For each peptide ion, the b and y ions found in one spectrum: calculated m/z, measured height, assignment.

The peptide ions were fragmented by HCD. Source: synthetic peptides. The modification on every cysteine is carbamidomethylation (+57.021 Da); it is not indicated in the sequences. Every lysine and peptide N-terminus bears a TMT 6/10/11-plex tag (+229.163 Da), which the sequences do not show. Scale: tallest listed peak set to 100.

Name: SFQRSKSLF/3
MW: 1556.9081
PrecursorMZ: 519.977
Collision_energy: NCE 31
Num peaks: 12
166.086 79 y1
279.170 28 y2
317.202 28 b1
366.202 15 y3
374.719 85 b4^2+
464.271 100 b2
483.800 18 y6^2+
547.830 21 y7^2+
592.329 79 b3
621.364 62 y8^2+
723.460 41 y4
810.492 90 y5

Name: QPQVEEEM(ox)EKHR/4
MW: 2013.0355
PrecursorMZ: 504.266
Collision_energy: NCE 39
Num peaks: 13
175.119 12 y1
312.178 3 y2
335.222 7 y3^2+
358.229 100 b1
399.743 4 y4^2+
455.282 5 b2
473.261 3 y5^2+
537.782 7 y6^2+
583.340 35 b3
602.303 17 y7^2+
666.824 27 y8^2+
682.409 5 b4
716.359 14 y9^2+

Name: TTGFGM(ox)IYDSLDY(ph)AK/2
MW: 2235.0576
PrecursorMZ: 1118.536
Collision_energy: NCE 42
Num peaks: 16
331.218 57 b1
376.276 100 y1
432.266 34 b2
447.313 45 y2
489.287 58 b3
636.355 47 b4
690.343 55 y3
693.377 61 b5
805.369 24 y4
840.412 10 b6
918.453 15 y5
953.496 5 b7
1005.486 29 y6
1120.512 11 y7
1283.576 6 y8
1396.660 5 y9

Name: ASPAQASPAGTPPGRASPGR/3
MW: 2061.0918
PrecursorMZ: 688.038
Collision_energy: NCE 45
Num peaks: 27
175.119 43 y1
301.207 64 b1
329.193 18 y3
388.239 99 b2
399.222 11 y8^2+
416.225 14 y4
447.749 39 y9^2+
485.292 3 b3
487.262 22 y5
498.273 4 y10^2+
526.783 3 y11^2+
556.329 100 b4
610.828 13 y13^2+
654.344 10 y14^2+
684.388 79 b5
689.863 3 y15^2+
753.892 5 y16^2+
755.425 44 b6
789.411 6 y17^2+
797.438 5 y8
837.937 8 y18^2+
842.457 37 b7
881.453 4 y19^2+
894.490 21 y9
995.538 4 y10
1010.547 5 b9
1220.649 10 y13

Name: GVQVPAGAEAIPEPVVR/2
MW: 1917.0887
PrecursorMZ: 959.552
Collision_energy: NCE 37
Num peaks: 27
175.119 22 y1
274.187 2 y2
287.192 21 b1
386.260 29 b2
470.309 41 y4
514.319 100 b3
599.351 1 y5
613.387 55 b4
696.404 22 y6
710.440 1 b5
781.477 4 b6
809.488 5 y7
838.498 5 b7
880.525 14 y8
909.536 5 b8
1009.568 3 y9
1038.578 7 b9
1080.605 2 y10
1109.615 12 b10
1137.626 7 y11
1208.663 6 y12
1222.699 10 b11
1305.716 77 y13
1404.785 8 y14
1448.795 2 b13
1532.843 6 y15
1631.911 2 y16

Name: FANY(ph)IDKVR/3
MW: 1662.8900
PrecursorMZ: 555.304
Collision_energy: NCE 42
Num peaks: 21
175.119 100 y1
274.187 16 y2
316.226 96 y3^2+
373.740 12 y4^2+
377.239 42 b1
430.282 5 y5^2+
448.276 31 b2
551.797 5 y6^2+
562.319 69 b3
608.818 7 y7^2+
631.445 10 y3
644.337 17 y8^2+
695.862 12 b7^2+
745.396 14 b8^2+
805.348 23 b4
859.556 3 y5
918.432 4 b5
1033.459 16 b6
1102.586 2 y6
1216.629 2 y7
1287.666 2 y8